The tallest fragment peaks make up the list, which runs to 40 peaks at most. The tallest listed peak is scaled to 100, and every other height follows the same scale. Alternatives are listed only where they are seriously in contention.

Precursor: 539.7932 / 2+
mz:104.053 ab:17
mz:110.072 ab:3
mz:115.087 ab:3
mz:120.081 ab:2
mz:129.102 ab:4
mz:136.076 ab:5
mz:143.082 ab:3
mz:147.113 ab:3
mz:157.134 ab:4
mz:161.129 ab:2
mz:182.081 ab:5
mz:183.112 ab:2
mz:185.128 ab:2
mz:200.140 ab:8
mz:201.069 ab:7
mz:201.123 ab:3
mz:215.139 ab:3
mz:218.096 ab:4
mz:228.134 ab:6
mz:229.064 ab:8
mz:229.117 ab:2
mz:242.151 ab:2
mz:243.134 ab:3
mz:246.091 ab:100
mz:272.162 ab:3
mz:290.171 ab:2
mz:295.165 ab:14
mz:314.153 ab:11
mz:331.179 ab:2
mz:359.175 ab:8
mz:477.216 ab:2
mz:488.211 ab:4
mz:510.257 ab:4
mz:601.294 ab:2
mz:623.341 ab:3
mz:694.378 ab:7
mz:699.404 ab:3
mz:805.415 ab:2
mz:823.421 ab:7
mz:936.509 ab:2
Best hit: AAIEALGYE(me)K
Estimated confidence: 90%
Chemical formula: C49H79N11O16
Intensity explained: 17%
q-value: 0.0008
Protein: Arginine--tRNA ligase (argS, P46906)
Protein positions: 352-361
Protein's organism: Bacillus subtilis
Observed mass: 1077.572 Da
Ions assigned:
mz:104.053 ab:17 <?>
mz:110.072 ab:3 <?>
mz:115.087 ab:3 <a2>
mz:120.081 ab:2 <?>
mz:129.102 ab:4 <y1-H2O>
mz:136.076 ab:5 <Y immonium>
mz:143.082 ab:3 <b2>
mz:147.113 ab:3 <y1>
mz:157.134 ab:4 <?>
mz:161.129 ab:2 <?>
mz:182.081 ab:5 <?>
mz:183.112 ab:2 <?>
mz:185.128 ab:2 <?>
mz:200.140 ab:8 <?>
mz:201.069 ab:7 <?>
mz:201.123 ab:3 <?>
mz:215.139 ab:3 <?>
mz:218.096 ab:4 <?>
mz:228.134 ab:6 <?>
mz:229.064 ab:8 <?>
mz:229.117 ab:2 <?>
mz:242.151 ab:2 <?>
mz:243.134 ab:3 <?>
mz:246.091 ab:100 <?>
mz:272.162 ab:3 <y2-H2O>
mz:290.171 ab:2 <y2>
mz:295.165 ab:14 <?>
mz:314.153 ab:11 <?>
mz:331.179 ab:2 <?>
mz:359.175 ab:8 <?>
mz:477.216 ab:2 <?>
mz:488.211 ab:4 <?>
mz:510.257 ab:4 <y4>
mz:601.294 ab:2 <?>
mz:623.341 ab:3 <y5>
mz:694.378 ab:7 <y6>
mz:699.404 ab:3 <?>
mz:805.415 ab:2 <y7-H2O>
mz:823.421 ab:7 <y7>
mz:936.509 ab:2 <y8>

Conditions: The analysed material came from Bacillus subtilis subsp. subtilis str. 168. The sample: strain: 168. Protease for the digest: trypsin. The measurements were made on Q Exactive.